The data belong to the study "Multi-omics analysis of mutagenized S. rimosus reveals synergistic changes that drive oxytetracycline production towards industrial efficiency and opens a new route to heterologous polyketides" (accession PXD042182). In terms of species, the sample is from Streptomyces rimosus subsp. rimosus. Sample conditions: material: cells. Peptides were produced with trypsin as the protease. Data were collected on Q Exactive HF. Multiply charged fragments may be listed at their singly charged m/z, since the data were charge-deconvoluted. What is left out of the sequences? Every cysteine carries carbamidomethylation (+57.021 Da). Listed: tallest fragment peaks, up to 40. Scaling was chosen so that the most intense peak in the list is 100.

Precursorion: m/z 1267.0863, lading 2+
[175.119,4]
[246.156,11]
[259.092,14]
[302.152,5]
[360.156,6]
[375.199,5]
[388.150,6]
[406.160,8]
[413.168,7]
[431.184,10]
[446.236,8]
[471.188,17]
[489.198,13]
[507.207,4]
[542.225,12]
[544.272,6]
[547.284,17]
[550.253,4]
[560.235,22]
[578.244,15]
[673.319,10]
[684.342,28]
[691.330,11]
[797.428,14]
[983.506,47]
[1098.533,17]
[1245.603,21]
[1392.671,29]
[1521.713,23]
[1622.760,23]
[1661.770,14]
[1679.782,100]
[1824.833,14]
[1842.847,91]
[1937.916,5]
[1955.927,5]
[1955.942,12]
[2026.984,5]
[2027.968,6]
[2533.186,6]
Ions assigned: 175.12: y1, 246.16: y2, 259.09: b2, 375.20: y3, 388.15: b3-H2O, 406.16: b3, 446.24: y4, 489.20: b4-H2O, 507.21: b4, 547.28: y5, 550.25: a5, 560.24: b5-H2O, 578.24: b5, 673.32: b6-H2O, 684.34: y6, 691.33: b6, 797.43: y7, 983.51: y8, 1098.53: y9, 1245.60: y10, 1392.67: y11, 1521.71: y12, 1622.76: y13, 1661.77: y14-H2O, 1679.78: y14, 1824.83: y15-H2O, 1842.85: y15, 1937.92: y16-H2O, 1955.93: y16, 2026.98: y17
Possible sequences: {"EEFTALYGTEFFDWLHTAEAR": "99%"}
Formula: C118H161N27O36 | Precursor error: -0.7 ppm | Explained intensity: 87% | Bonds covered: 19 of 20 | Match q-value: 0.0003 | Protein match: Multifunctional cyclase-dehydratase-3-O-methyl transferase TcmN (tcmN1, A0ABY3YTA2) | Measured neutral mass: 2532.158 Da | Order not shown by the fragments: none